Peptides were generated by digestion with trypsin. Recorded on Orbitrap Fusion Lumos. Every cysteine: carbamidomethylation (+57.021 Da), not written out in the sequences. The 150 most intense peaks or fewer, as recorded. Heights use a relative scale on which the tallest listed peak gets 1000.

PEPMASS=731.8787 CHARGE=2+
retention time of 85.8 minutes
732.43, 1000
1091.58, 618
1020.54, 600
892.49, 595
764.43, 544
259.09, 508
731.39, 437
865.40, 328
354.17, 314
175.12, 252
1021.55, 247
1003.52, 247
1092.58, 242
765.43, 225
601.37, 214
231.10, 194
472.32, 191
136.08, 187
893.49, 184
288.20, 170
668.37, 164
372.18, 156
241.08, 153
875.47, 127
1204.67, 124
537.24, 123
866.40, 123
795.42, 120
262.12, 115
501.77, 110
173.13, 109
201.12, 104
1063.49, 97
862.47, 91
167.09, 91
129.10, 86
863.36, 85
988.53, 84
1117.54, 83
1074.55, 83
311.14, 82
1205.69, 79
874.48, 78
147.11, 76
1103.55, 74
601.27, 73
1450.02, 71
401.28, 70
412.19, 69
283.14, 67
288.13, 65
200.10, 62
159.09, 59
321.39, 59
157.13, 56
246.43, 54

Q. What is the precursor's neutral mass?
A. Subtract 1.00728 from the m/z and multiply the result by 2: 1461.743 Da.

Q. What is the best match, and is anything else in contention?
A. EELAQQYEAILR, probability 99%

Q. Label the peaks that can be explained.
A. 136.08 = Y immonium | 175.12 = y(1) | 200.10 = internal AQ | 231.10 = a(2) | 241.08 = b(2)-H2O | 259.09 = b(2) | 288.20 = y(2) | 354.17 = b(3)-H2O | 372.18 = b(3) | 401.28 = y(3) | 472.32 = y(4) | 501.77 = y(8)-H2O 2+ | 601.37 = y(5) | 764.43 = y(6) | 765.43 = y(6) 13C | 874.48 = y(7)-H2O | 875.47 = y(7)-NH3 | 892.49 = y(7) | 893.49 = y(7) 13C | 1003.52 = y(8)-NH3 | 1020.54 = y(8) | 1021.55 = y(8) 13C | 1074.55 = y(9)-NH3 | 1091.58 = y(9) | 1092.58 = y(9) 13C | 1204.67 = y(10)